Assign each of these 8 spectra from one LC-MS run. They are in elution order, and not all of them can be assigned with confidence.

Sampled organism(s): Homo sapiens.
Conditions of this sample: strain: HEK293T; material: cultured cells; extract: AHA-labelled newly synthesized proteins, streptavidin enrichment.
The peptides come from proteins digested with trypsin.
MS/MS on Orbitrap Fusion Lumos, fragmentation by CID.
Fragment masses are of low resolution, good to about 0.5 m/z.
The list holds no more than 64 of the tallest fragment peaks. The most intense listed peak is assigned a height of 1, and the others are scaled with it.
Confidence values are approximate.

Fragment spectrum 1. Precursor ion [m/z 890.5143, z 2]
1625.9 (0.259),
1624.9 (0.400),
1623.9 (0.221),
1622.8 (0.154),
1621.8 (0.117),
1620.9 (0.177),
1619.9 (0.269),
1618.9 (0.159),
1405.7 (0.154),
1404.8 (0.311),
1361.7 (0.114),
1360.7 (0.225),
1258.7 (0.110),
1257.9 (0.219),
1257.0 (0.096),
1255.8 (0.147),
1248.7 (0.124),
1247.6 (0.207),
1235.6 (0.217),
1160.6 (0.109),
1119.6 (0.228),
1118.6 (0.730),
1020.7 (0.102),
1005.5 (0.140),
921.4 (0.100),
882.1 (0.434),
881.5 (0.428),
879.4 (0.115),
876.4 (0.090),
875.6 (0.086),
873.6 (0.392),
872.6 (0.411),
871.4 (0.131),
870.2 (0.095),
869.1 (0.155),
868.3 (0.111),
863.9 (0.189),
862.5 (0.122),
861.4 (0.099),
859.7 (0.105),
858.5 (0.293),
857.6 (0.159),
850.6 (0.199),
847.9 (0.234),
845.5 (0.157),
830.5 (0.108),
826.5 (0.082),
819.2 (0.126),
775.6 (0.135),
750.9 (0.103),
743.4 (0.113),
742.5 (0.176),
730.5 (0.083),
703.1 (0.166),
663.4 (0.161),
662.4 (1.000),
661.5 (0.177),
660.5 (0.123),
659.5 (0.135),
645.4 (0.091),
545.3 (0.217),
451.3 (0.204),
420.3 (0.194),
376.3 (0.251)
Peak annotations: {"451.3": "y1", "662.4": "y3", "775.6": "y4", "1404.8": "y10", "703.1": "y10(2+)", "376.3": "b1", "659.5": "b4", "730.5": "b5", "858.5": "b6", "1005.5": "b7", "1118.6": "b8", "645.4": "y3-17 or y9-18(2+)", "881.5": "parent-18(2+)", "663.4": "y3+i", "859.7": "b6+i", "1119.6": "b8+i", "1405.7": "y10+i"}
Peptide candidates:
- (tmtpro)-APGEAQFIPNK(tmtpro) (confidence 0.99)
Precursor error: -2.0 ppm | Share of listed intensity explained: 36% | Stretches of unproven order: P2-E4, P9-N10

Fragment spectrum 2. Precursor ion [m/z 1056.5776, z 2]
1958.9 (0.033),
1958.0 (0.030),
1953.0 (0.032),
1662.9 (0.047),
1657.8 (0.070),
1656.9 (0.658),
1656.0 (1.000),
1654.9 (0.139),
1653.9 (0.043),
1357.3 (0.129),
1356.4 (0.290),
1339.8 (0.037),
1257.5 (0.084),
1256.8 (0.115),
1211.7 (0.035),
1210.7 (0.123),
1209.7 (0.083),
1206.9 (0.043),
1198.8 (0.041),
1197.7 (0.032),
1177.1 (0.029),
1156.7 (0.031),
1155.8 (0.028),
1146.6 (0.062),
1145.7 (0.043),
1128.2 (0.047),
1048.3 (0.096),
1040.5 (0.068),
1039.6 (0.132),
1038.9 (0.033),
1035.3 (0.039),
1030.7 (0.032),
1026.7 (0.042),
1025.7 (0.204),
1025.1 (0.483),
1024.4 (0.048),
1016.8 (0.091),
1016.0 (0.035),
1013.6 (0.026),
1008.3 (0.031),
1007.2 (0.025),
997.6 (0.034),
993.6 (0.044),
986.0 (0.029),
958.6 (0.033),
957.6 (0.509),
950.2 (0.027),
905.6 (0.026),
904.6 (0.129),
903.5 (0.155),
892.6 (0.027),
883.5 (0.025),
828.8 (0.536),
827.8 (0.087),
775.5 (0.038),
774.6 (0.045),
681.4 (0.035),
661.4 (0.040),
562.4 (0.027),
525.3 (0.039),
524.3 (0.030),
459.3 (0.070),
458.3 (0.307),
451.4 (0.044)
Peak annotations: {"451.4": "y1", "681.4": "y3", "1209.7": "y8", "661.4": "b3", "774.6": "b4", "903.5": "b5"}
Peptide candidates:
- (tmtpro)-EQVLEPM(ox)LNGTEK(tmtpro) (confidence 0.90)
Precursor error: -1.1 ppm | Share of listed intensity explained: 6% | Stretches of unproven order: E1-V3, P6-G10, T11-E12

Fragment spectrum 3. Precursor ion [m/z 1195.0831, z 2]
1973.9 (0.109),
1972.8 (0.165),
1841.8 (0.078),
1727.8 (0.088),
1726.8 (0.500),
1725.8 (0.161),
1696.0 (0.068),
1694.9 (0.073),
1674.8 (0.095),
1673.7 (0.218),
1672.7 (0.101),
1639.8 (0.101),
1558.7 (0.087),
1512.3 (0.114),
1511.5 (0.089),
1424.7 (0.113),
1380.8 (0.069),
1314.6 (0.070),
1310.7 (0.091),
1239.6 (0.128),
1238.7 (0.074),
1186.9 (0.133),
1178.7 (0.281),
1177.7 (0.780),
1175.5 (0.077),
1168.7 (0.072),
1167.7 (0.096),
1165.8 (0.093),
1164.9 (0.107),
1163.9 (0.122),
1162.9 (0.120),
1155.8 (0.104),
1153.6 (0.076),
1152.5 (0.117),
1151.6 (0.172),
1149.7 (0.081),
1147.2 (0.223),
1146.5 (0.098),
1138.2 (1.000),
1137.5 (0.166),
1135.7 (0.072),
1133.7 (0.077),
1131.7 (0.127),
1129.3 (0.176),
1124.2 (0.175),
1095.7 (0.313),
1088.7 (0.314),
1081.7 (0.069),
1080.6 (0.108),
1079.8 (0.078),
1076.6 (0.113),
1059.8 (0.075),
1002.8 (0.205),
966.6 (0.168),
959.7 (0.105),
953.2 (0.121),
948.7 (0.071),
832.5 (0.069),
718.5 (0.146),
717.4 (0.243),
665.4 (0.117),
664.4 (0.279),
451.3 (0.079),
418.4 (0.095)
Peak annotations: {"717.4": "y7", "832.5": "y8", "1238.7": "y11", "1725.8": "y16", "418.4": "b1", "664.4": "b3", "966.6": "b6", "1080.6": "b7", "1151.6": "b8", "1314.6": "b9", "1672.7": "b12", "1133.7": "b8-18", "665.4": "b3+i", "718.5": "y7+i", "1081.7": "b7+i", "1152.5": "b8+i"}
Peptide candidates:
- (tmtpro)-IMDSSQNAYNEDTSALVAR (confidence 0.90)
Precursor error: -1.5 ppm | Share of listed intensity explained: 21% | Stretches of unproven order: M2-D3, S4-Q6, N10-E11, T13-R19

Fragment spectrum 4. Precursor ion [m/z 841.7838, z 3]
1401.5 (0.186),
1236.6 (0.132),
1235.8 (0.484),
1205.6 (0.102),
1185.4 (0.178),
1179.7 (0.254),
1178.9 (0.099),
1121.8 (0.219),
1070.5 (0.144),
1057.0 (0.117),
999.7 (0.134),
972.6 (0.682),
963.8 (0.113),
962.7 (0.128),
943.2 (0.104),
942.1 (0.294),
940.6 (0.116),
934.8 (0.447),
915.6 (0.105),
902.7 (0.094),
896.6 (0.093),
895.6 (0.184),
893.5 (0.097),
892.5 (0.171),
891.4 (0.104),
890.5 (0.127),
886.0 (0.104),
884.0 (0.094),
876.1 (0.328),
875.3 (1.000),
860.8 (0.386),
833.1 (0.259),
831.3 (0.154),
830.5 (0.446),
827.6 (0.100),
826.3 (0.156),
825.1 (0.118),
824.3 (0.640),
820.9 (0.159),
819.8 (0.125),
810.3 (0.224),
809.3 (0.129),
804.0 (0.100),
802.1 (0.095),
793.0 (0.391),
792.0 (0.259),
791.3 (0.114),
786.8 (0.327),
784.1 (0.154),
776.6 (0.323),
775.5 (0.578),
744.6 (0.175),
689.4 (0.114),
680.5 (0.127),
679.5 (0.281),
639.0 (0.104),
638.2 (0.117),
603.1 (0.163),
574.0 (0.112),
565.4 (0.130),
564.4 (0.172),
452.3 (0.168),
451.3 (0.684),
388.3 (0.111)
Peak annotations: {"451.3": "y1", "775.5": "y4", "388.3": "y4(2+)", "603.1": "b9(2+)", "638.2": "b10(2+)", "689.4": "b11(2+)", "810.3": "b13(2+)", "875.3": "b14(2+)", "744.6": "b12-18(2+)", "452.3": "y1+i", "776.6": "y4+i"}
Peptide candidates:
- (tmtpro)-EAISDAALEATENEPLNK(tmtpro) (confidence 0.90)
Precursor error: -2.6 ppm | Share of listed intensity explained: 26% | Stretches of unproven order: E1-E9, E12-N13, P15-N17

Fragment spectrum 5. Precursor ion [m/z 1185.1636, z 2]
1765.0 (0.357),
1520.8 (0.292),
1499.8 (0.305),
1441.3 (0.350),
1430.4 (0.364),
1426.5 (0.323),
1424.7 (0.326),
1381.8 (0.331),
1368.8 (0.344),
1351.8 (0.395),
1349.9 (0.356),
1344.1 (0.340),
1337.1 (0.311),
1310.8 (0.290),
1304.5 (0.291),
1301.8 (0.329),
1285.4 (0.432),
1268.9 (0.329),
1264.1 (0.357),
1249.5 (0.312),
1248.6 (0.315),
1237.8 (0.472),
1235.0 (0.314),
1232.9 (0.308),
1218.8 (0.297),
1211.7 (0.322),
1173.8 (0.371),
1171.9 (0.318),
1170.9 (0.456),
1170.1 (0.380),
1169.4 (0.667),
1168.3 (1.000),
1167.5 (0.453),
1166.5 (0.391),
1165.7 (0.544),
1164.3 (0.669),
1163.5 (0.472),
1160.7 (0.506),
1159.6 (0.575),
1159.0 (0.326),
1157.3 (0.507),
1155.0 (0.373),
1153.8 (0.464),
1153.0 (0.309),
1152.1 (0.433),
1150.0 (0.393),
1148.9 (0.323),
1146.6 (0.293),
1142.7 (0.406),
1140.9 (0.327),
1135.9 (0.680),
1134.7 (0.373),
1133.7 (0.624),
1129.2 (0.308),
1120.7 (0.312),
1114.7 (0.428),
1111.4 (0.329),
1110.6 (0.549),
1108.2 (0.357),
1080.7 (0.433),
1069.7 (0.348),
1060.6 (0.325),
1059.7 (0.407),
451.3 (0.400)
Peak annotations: {"451.3": "y1", "1150.0": "y7", "1351.8": "y9", "1133.7": "b8", "1218.8": "y8-18", "1134.7": "b8+i"}
Peptide candidates:
- (tmtpro)-AEIEGLTDSWLTNALK(tmtpro) (confidence 0.65)
- (tmtpro)-VNTQSSSNSTLPERLK(tmtpro) (confidence 0.05)

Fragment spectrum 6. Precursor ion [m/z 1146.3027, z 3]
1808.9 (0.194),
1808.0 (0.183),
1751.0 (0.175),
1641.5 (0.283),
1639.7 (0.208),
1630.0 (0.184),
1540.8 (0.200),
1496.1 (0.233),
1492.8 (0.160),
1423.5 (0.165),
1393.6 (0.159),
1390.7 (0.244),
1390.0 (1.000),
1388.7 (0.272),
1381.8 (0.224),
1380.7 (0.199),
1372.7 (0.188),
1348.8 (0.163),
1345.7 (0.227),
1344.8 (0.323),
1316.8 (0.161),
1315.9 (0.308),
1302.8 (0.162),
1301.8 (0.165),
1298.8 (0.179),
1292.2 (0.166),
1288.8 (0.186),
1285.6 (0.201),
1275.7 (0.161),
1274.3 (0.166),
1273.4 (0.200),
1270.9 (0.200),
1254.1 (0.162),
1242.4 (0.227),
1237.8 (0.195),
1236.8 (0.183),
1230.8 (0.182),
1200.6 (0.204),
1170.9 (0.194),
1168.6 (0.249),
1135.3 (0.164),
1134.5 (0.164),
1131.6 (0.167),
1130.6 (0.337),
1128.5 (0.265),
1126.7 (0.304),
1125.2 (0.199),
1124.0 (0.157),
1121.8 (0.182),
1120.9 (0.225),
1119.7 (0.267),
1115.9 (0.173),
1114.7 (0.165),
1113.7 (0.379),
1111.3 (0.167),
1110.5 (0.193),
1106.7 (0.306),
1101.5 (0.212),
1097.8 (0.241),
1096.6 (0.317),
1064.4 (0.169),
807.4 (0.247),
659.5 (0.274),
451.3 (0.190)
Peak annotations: {"807.4": "y7", "1134.5": "y10", "1344.8": "y12", "1540.8": "y14", "1751.0": "y16", "1808.0": "y17", "1106.7": "y21(2+)", "1170.9": "y23(2+)", "1292.2": "y25(2+)", "1390.0": "y27(2+)", "1496.1": "y29(2+)", "659.5": "b4", "1168.6": "b9", "1492.8": "b13", "1630.0": "b14", "1315.9": "b24(2+)", "1372.7": "b25(2+)", "1345.7": "y12+i", "1808.9": "y17+i"}
Peptide candidates:
- (tmtpro)-AAPDPVLEAGPVAHGPLPVPLVLDNGSFQVR (confidence 0.90)
Precursor error: +0.7 ppm | Share of listed intensity explained: 35% | Stretches of unproven order: A1-A2, P3-D4, P5-V6, L7-E8, P11-A13, P16-L17, P18-V19, P20-L21, V22-D24, G26-R31

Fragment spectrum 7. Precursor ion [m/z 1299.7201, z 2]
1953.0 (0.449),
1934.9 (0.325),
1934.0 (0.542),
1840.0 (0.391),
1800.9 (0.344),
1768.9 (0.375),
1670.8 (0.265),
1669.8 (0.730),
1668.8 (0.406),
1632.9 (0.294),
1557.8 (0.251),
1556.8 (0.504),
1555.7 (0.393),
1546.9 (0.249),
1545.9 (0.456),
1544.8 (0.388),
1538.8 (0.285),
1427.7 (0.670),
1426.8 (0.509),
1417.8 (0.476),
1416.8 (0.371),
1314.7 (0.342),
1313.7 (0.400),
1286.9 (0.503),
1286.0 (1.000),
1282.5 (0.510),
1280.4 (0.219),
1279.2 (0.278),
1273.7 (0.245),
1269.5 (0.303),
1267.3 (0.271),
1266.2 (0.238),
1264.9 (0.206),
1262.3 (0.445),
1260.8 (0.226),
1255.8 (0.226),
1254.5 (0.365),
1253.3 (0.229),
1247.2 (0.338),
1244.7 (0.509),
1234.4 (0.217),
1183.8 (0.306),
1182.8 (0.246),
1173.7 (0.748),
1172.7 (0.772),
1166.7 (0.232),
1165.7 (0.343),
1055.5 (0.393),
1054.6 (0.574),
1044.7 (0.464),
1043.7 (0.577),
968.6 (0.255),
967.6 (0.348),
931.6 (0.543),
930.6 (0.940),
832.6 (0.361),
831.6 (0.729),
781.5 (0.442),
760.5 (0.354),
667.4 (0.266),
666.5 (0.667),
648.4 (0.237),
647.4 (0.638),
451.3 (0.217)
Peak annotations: {"451.3": "y1", "666.5": "y3", "781.5": "y4", "967.6": "y6", "1054.6": "y7", "1182.8": "y8", "1313.7": "y9", "1426.8": "y10", "1555.7": "y11", "1668.8": "y12", "647.4": "b3", "760.5": "b4", "831.6": "b5", "930.6": "b6", "1043.7": "b7", "1172.7": "b8", "1416.8": "b10", "1544.8": "b11", "1538.8": "y11-17", "667.4": "y3+i", "832.6": "b5+i", "931.6": "b6+i", "968.6": "y6+i", "1044.7": "b7+i", "1055.5": "y7+i", "1314.7": "y9+i", "1545.9": "b11+i"}
Peptide candidates:
- (tmtpro)-NLDLAVLELMQSSVDNTK(tmtpro) (confidence 0.99)
Precursor error: +1.0 ppm | Share of listed intensity explained: 47% | Stretches of unproven order: N1-D3, S13-V14, N16-T17

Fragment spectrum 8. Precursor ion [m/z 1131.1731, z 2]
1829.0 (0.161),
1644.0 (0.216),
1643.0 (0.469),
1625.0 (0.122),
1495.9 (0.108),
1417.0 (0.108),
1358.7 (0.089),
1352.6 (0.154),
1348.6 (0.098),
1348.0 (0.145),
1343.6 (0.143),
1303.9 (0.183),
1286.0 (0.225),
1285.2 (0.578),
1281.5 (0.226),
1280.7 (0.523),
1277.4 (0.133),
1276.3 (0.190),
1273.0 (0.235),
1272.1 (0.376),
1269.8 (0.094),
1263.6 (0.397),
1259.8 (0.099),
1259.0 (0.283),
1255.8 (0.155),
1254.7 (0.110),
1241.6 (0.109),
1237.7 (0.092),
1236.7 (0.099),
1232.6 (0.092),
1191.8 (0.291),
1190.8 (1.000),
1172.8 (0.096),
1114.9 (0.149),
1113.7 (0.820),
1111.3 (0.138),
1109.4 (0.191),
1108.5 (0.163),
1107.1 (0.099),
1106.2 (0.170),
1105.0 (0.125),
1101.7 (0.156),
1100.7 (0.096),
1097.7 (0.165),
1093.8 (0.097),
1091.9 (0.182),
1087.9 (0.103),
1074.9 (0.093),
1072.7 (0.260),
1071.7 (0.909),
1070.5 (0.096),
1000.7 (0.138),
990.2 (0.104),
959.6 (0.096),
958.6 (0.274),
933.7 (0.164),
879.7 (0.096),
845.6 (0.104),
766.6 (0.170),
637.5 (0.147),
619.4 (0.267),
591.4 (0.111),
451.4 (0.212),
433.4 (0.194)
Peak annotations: {"451.4": "y1", "637.5": "y3", "766.6": "y4", "879.7": "y5", "1093.8": "y7", "1190.8": "y8", "1303.9": "y9", "1417.0": "y10", "1643.0": "y12", "1829.0": "y13", "433.4": "b1", "619.4": "b2", "845.6": "b4", "958.6": "b5", "1071.7": "b6", "1269.8": "b8", "1495.9": "b10", "1625.0": "b11", "591.4": "a2", "959.6": "b5+i", "1072.7": "b6+i", "1191.8": "y8+i", "1644.0": "y12+i"}
Peptide candidates:
- (tmtpro)-QWPELIPTLIESVK(tmtpro) (confidence 0.99)
Precursor error: -0.5 ppm | Share of listed intensity explained: 42% | Stretches of unproven order: P3-E4, S12-V13